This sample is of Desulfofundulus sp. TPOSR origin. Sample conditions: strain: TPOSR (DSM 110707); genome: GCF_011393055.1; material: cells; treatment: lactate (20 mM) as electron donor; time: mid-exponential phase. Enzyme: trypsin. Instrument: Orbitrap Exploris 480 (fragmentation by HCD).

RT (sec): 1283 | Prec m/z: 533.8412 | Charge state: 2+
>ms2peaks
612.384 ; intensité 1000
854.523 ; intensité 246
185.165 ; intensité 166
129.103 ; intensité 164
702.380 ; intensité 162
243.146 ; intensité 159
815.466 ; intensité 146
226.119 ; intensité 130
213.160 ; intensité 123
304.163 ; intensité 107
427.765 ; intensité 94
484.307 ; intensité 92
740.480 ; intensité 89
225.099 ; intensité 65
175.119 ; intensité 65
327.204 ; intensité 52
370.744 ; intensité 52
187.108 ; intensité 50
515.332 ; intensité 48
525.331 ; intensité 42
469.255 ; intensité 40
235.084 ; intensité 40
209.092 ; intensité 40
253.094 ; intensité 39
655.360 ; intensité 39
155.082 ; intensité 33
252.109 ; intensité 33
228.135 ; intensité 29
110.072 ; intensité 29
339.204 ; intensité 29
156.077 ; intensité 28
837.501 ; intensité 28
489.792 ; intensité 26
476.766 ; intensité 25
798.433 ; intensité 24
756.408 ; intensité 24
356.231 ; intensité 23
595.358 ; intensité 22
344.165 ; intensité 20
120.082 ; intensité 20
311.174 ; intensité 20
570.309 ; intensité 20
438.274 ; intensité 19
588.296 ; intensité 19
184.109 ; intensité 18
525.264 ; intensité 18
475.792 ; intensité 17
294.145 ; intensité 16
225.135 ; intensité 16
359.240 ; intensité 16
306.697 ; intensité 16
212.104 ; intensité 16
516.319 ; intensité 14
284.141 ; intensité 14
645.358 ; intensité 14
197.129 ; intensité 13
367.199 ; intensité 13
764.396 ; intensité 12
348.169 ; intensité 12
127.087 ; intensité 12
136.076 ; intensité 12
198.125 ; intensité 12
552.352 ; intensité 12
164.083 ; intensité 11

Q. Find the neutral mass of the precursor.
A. It comes to 1065.668 Da, via (m/z − 1.00728) × 2.

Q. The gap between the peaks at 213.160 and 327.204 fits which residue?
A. A residue mass of 114.043, that of asparagine (N), matches the observed gap of 114.044.

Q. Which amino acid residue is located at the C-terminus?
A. R, that is, arginine.

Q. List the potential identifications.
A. VLNKPGVLAR (very high, 99%)

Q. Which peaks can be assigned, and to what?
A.
ion	m/z
int PG-CO	127.087
int PG	155.082
y1	175.119
a2	185.165
b2	213.160
int LN	228.135
int NK	243.146
y6++	306.697
b3	327.204
int LNK	356.231
y3	359.240
y7++	370.744
y8++	427.765
b4-NH3	438.274
y9-NH3++	475.792
y9++	484.307
y5	515.332
parent-NH3++	525.331
b5	552.352
y6-NH3	595.358
y6	612.384
y7	740.480
y8-NH3	837.501
y8	854.523

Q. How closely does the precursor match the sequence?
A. The theoretical value, m/z 533.8402, yields a relative error of +1.9 ppm.

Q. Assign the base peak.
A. m/z 612.384 = y6; the last 6 residues (PGVLAR), charge 1+.

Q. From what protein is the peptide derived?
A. Acetolactate synthase small subunit (ilvN, A0A6N7IRD3, Desulfofundulus thermobenzoicus), residues 9 to 18; number of other genes with the same peptide: 1.

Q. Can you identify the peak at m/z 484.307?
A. At m/z 484.307 the ion is y9++, which denotes the last 9 residues (LNKPGVLAR), charge 2+.